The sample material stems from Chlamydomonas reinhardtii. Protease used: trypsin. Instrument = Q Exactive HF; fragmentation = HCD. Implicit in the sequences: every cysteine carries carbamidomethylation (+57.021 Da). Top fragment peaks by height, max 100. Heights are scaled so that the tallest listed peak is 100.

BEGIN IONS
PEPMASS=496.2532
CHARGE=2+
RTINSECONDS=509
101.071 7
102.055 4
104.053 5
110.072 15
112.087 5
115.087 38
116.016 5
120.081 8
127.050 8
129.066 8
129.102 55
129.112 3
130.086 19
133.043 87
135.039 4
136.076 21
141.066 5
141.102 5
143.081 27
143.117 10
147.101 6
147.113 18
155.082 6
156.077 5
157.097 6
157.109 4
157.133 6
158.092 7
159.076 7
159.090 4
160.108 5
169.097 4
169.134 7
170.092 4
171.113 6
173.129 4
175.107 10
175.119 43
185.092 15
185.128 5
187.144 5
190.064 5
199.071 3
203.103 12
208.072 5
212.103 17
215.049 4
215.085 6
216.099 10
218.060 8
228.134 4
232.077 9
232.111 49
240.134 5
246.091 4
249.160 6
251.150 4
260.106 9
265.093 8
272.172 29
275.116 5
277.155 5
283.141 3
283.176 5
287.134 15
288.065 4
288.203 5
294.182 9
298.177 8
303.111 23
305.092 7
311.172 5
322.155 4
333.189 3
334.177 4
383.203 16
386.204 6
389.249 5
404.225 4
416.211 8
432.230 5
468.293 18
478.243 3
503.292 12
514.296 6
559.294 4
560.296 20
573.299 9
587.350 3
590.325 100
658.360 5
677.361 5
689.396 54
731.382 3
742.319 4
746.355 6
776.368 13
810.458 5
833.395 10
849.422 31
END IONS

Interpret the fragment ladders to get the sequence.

Converting the precursor at m/z 496.2532 (2+) to neutral mass gives 990.492 Da.

For the y series, read from the C-terminus and start from water plus a proton (19.018):
y1 175.119: +156.101 = R
y2 288.203: +113.084 = L/I
y3 389.249: +101.046 = T
y4 503.292: +114.043 = N
y5 590.325: +87.033 = S
y6 689.396: +99.071 = V
y7 849.422: +160.026 = C(+57.02)
Last y -> MH+ (whole peptide): 142.08 = a mass that would fit A + A

b-ion ladder, read starting at the N-terminus, from a single proton (1.007):
b2 143.081: +142.074 = a mass that would fit A + A
b3 303.111: +160.030 = C(+57.02)

The steps fix [gap 142.074]CVSNTLR, where a mass stands for residues that they leave open. Any L could be I.

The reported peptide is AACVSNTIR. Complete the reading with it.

142.074 = AA (calculated 142.074)
Peptide mass: 990.492 Da (calculated).

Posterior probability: 0.99
Fragment ions: 175.119 = y1, 288.203 = y2, 389.249 = y3, 503.292 = y4, 590.325 = y5, 689.396 = y6, 849.422 = y7, 143.081 = b2, 303.111 = b3, 157.109 = y1-18, 158.092 = y1-17, 573.299 = y5-17, 416.211 = y7-18^2, 115.087 = a2, 275.116 = a3, 112.087 = immonium R-17, 129.112 = immonium R, 133.043 = immonium C(cam)